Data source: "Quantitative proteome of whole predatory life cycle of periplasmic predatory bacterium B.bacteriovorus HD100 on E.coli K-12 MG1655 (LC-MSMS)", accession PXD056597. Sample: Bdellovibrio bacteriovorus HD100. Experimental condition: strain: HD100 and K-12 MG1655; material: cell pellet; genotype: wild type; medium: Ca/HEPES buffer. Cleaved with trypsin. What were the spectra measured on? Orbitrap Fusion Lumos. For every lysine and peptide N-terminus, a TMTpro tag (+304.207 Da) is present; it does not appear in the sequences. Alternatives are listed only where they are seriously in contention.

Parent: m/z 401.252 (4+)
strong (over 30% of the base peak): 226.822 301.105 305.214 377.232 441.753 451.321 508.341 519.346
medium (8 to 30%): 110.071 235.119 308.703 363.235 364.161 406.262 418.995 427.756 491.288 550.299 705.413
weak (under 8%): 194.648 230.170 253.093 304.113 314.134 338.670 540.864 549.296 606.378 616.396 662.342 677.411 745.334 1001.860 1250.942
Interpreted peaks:
451.321	y1 +K
508.341	y2 +G
406.262	b1 +T
519.346	b2 +I
616.396	b3 +P
377.232	b4(2+) +H
441.753	b5(2+) +E
491.288	b6(2+) +V
235.119	internal-PH
364.161	internal-PHE
110.071	immonium H
305.214	tag ion
Peptide matches: {"TIPHEVIGK": 0.99}
Calculated monoisotopic mass: 1600.9798 Da | Protein's organism: Bdellovibrio bacteriovorus | Neutral mass: 1600.979 Da | Order not fixed by the main ion series: none